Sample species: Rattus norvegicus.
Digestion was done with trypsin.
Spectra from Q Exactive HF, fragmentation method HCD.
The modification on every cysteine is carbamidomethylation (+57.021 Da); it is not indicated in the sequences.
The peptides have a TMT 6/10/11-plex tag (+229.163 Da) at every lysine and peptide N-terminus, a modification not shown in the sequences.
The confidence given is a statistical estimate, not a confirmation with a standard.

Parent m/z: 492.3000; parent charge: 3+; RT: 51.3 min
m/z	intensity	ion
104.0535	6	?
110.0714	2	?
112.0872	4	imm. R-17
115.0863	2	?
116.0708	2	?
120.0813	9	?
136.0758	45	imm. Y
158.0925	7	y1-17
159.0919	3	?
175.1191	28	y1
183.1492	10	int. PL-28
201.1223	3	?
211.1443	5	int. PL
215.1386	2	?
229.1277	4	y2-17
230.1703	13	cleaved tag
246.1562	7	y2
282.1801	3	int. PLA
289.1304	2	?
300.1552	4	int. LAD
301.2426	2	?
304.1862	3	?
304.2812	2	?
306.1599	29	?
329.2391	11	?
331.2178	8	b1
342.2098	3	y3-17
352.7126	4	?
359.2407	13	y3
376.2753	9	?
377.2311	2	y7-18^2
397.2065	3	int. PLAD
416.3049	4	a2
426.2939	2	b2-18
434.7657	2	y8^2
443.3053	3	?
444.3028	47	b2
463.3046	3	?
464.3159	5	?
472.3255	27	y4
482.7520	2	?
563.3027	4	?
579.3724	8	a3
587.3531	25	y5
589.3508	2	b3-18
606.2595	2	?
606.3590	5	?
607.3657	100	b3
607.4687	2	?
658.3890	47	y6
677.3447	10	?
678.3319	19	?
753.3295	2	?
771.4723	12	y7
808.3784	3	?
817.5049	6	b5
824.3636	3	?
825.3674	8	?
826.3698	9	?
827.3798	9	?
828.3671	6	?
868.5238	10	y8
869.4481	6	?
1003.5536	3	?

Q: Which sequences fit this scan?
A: TIYPLADLLAR
How sure: 99%
Could also be: n/a

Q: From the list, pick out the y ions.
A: y1, y2, y3, y4, y5, y6, y7 and y8.

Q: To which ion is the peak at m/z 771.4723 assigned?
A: The m/z 771.4723 peak is y7, meaning the last 7 residues (LADLLAR), charge 1+.

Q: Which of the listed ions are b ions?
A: b1, b2, b3 and b5.